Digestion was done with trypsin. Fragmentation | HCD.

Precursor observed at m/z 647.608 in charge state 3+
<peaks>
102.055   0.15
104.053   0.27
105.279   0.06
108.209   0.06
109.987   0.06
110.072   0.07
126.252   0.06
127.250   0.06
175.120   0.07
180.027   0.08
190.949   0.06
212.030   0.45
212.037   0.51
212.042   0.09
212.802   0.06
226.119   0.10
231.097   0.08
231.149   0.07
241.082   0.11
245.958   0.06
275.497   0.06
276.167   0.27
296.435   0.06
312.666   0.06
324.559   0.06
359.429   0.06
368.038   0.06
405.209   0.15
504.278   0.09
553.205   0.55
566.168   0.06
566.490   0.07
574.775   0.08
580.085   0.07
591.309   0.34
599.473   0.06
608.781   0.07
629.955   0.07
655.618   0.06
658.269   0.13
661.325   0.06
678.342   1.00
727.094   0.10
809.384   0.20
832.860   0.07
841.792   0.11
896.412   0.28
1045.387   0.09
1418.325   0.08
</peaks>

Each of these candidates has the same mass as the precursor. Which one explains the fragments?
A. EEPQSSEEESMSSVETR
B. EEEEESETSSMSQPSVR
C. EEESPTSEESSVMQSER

The answer is EEPQSSEEESMSSVETR, option A. In terms of matched b and y ions, the counts are 10 for A, 1 for B and 1 for C.

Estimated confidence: 99%
Fragment matches:
mz,ion
102.06,a(1)
104.05,immonium M
175.12,y(1)
226.12,int PQ
231.10,a(2)
241.08,b(2)-18
276.17,y(2)
405.21,y(3)
504.28,y(4)
591.31,y(5)
658.27,b(6)
678.34,y(6)
809.38,y(7)
832.86,y(15)-18(2+)
896.41,y(8)
1045.39,b(9)